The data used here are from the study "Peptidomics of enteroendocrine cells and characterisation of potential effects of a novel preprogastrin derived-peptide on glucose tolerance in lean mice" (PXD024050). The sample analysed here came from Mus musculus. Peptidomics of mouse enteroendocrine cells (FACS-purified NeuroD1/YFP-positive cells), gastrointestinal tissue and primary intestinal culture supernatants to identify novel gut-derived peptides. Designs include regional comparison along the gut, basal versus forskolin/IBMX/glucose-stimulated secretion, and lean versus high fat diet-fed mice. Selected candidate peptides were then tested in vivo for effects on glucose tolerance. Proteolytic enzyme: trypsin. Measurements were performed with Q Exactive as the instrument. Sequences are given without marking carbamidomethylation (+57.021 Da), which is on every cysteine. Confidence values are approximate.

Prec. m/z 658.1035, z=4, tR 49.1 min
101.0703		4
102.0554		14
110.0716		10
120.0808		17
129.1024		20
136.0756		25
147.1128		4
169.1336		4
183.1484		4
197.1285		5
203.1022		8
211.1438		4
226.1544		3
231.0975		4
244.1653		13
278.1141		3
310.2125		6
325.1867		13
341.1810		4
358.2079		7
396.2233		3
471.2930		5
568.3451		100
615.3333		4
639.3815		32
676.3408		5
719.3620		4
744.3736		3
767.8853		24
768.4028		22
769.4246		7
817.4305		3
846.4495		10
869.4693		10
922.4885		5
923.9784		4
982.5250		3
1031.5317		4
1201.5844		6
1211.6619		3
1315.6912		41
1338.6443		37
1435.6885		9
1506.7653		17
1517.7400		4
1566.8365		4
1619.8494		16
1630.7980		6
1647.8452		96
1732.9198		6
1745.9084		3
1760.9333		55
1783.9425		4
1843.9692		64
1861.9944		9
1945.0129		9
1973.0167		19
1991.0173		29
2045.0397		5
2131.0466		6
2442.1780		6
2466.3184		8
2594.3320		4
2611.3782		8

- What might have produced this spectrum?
  1. YNELRVAPEEHPVLLTEAPLNPK, 0.99

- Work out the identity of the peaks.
  102.0554  E immonium
110.0716  H immonium
129.1024  y1-H2O
136.0756  Y immonium
147.1128  y1
169.1336  internal PV-CO
183.1484  internal PL-CO
197.1285  internal PV
203.1022  internal TE-CO
211.1438  internal PL
226.1544  y2-H2O
231.0975  internal TE
244.1653  y2
278.1141  b2
310.2125  internal PVL
325.1867  internal PLN
341.1810  y3-NH3
358.2079  y3
396.2233  internal APLN
471.2930  y4
568.3451  y5
639.3815  y6
676.3408  b5
767.8853  b13++
846.4495  b7
869.4693  y8
922.4885  b16-H2O++
1031.5317  b18++
1201.5844  b10
1338.6443  b11
1435.6885  b12
1517.7400  b13-NH3
1619.8494  a14
1647.8452  b14
1760.9333  b15
1783.9425  y16
1843.9692  b16-H2O
1861.9944  b16
1973.0167  b17-H2O
1991.0173  b17
2045.0397  b18-NH3
2466.3184  y22

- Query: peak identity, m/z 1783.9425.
  At m/z 1783.9425: y16, corresponding to the last 16 residues (PEEHPVLLTEAPLNPK), charge 1+.

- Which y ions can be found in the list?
  y1, y2, y3, y4, y5, y6, y8, y16 and y22.